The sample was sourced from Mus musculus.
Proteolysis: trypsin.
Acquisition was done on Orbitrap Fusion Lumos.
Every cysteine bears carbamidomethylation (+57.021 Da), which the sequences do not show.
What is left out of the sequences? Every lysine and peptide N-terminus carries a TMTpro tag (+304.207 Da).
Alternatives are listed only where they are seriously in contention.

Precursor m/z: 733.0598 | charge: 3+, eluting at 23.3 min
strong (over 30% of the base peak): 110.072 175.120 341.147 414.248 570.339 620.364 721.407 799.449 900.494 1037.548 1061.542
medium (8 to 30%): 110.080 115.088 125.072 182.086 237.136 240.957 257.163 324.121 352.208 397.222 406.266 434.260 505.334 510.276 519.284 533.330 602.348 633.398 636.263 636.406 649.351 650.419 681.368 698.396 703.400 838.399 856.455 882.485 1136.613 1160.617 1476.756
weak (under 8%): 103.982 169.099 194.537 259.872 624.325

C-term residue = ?
R, arginine.

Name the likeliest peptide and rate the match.
EVSTPQDVHTTQGVPAAR
Match probability: 0.99
Also possible: none

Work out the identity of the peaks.
175.12  y1+
414.25  y4+
257.16  y5++
570.34  y6+
698.40  y7+
799.45  y8+
900.49  y9+
1037.55  y10+
519.28  y10++
1136.61  y11+
1476.76  y14+
434.26  b1+
533.33  b2+
620.36  b3+
721.41  b4+
1061.54  b7+
1160.62  b8+
649.35  b9++
397.22  y4-NH3+
681.37  y7-NH3+
882.49  y9-H2O+
510.28  y10-H2O++
602.35  b3-H2O+
703.40  b4-H2O+
406.27  a1+
505.33  a2+
169.10  int(PA)
237.14  int(VH)
341.15  int(PQD)
110.07  imm H

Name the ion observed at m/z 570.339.
The peak at m/z 570.339 comes from y6+, that is, the last 6 residues (GVPAAR), charge 1+.

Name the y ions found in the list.
y1, y4, y5, y6, y7, y8, y9, y10, y11 and y14.

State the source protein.
Intermembrane lipid transfer protein VPS13C (Vps13c, Q8BX70), residues 1394 to 1411.

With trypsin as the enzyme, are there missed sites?
Zero missed sites.